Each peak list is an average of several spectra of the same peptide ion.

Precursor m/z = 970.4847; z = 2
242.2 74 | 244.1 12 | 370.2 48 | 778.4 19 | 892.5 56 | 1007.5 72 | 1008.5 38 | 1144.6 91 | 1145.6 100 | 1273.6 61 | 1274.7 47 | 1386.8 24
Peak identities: 778.4 y6, 892.5 y7, 1007.5 y8, 1144.6 y9, 1273.6 y10, 1386.8 y11, 242.2 b2, 370.2 b3, 1145.6 b10-NH3, 1008.5 y8 M+1, 1274.7 y10 M+1
Peptide: LQQALLEHDNFENNVR
Reliability: 99%
Molecular formula: C83H130N26O28 | Calculated mass: 1938.9548 Da | Intensity explained: 98% | Bond coverage: 8 of 15

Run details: Sample: Zea mays. Method used for fragmentation: HCD. Fragment tolerance: 0.5 m/z.